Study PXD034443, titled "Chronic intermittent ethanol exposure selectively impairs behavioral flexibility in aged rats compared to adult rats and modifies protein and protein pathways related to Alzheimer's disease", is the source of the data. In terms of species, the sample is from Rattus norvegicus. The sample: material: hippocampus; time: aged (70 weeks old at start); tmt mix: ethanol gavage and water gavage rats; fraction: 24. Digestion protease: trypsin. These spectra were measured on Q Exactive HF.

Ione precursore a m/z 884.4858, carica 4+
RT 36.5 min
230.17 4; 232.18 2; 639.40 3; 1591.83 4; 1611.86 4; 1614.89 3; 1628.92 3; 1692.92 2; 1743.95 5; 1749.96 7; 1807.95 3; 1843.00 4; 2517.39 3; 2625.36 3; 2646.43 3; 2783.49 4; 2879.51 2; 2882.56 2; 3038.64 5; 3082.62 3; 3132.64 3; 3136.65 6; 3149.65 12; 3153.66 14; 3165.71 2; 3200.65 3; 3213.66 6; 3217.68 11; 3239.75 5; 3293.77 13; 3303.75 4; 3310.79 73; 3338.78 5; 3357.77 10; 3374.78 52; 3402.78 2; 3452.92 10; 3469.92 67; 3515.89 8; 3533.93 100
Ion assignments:
- y3, 639.40
- y10, 1614.89
- b9-CH4SO, 1628.92
- b9, 1692.92
- b10-CH4SO, 1743.95
- b10, 1807.95
- y12, 1843.00
- b18-NH3, 2879.51
Best match: (+304.21)-TM(+15.99)VVHEK(+304.21)QDDLGK(+304.21)GGNEESTK(+304.21) - 60% or none of these - 40%